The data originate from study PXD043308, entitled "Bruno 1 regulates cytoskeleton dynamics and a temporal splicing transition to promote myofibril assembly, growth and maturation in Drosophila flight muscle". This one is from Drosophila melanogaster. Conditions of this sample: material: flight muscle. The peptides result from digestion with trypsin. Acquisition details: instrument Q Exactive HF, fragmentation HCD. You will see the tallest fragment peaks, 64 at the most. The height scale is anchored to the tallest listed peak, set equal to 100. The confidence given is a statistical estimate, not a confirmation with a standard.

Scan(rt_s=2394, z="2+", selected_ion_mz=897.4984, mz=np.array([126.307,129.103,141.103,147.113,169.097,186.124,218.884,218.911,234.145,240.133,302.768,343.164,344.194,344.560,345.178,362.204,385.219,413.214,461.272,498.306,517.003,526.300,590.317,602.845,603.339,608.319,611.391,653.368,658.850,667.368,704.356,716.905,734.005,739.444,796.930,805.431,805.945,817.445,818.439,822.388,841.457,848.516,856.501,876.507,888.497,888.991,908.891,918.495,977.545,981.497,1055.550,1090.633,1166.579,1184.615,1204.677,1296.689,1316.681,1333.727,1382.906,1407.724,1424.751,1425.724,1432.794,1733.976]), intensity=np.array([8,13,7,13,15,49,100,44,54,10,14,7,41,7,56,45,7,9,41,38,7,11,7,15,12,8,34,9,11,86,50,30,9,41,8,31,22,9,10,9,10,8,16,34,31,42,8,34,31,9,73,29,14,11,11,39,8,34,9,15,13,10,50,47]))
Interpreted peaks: {"667.37": "b11++", "1055.55": "y9", "345.18": "y3-NH3", "234.15": "y2", "704.36": "y6", "1432.79": "b12", "362.20": "y3", "888.99": "precursor-NH3++", "739.44": "b6", "344.19": "y3-H2O", "461.27": "y4", "1296.69": "y11", "498.31": "b4", "1333.73": "b11", "876.51": "b7", "918.50": "y8", "611.39": "b5", "888.50": "precursor-H2O++", "977.55": "b8", "805.43": "y13++", "716.91": "b12++", "1090.63": "b9", "602.85": "b10++", "1407.72": "y12-NH3", "1166.58": "y10-NH3", "147.11": "y1", "129.10": "y1-H2O", "1424.75": "y12", "658.85": "b11-NH3++", "1204.68": "b10", "817.45": "y7", "796.93": "y13-NH3++", "1316.68": "b11-NH3", "848.52": "a7", "590.32": "y5", "385.22": "int(AK[Carbamidomethyl]Q)", "343.16": "int(NEV)"}
Proposed sequence: IAK[Carbamidomethyl]QLQHTLNEVQSK
Assignment confidence: 75%
Also possible: anything else (25%)
Measured neutral mass: 1792.982 Da